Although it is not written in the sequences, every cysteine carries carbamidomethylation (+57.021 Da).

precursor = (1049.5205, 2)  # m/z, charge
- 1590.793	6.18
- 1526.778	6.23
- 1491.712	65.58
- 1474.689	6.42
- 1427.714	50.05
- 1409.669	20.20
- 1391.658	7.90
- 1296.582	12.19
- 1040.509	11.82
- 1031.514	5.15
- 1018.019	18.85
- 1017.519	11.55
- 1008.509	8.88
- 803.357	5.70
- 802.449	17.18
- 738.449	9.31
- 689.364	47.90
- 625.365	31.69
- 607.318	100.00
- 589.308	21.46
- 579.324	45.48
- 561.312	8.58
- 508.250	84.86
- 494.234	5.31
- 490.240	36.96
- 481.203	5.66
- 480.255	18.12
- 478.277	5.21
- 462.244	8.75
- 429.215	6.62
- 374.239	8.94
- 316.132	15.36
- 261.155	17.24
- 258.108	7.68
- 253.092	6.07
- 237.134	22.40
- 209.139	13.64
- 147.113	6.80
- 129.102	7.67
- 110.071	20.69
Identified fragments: none
Interpretation: none found
Neutral mass: 2097.026 Da

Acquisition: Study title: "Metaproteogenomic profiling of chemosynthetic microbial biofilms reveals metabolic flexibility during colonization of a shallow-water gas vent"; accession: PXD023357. The sample: organism: microbial mat metagenome (Epsilon- and Gammaproteobacteria); material: filamentous microbial biofilm; setting: shallow-water marine gas vent, about 3 m depth; extract: total protein, Laemmli buffer and urea, in-gel trypsin digest; method: label-free nanoLC-MS/MS, C18, Q Exactive HF, data-dependent acquisition. Enzyme: trypsin.